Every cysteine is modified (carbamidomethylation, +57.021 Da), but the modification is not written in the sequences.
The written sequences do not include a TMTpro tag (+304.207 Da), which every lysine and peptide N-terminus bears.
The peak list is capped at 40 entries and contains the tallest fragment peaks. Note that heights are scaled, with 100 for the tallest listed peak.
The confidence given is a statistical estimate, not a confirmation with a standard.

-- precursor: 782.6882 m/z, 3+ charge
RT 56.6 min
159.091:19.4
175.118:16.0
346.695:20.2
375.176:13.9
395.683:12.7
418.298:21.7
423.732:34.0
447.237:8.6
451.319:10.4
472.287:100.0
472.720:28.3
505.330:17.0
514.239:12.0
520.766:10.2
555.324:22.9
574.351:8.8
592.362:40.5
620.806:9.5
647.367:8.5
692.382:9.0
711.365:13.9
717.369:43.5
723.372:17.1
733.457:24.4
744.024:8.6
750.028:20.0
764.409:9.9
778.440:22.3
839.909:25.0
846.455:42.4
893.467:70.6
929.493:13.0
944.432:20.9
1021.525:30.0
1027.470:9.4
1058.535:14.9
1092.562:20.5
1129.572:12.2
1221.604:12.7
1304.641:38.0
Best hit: LSSWDQAET(ph)PGHT(ph)PSLR (firm)
Intensity explained: 73%
Backbone bonds with an ion: 12 of 16
Protein: Splicing factor 3B subunit 1 (SF3B1, O75533)
Measured neutral mass: 2345.043 Da
Residues the ladder does not order: P10-G11, H12-T13, P14-L16
Labelled peaks:
159.091  immonium W
175.118  y1
346.695  y6-H3PO4^2
395.683  y6^2
418.298  b1
423.732  y8-H3PO4^2
472.287  y4
472.720  y8^2
505.330  b2
514.239  y9-H3PO4^2
555.324  y5-H3PO4
574.351  b3-H2O
592.362  b3
692.382  y6-H3PO4
750.028  p-H3PO4^3
778.440  b4
846.455  y8-H3PO4
893.467  b5
944.432  y8
1021.525  b6
1027.470  y9-H3PO4
1092.562  b7
1221.604  b8
1304.641  b9-H3PO4

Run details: In terms of species, the sample is from Homo sapiens. Recorded for this sample: extract: phosphopeptide enrichment (Fe-NTA). Protein digestion was performed with trypsin. Instrument: Orbitrap Fusion Lumos; fragmentation: HCD.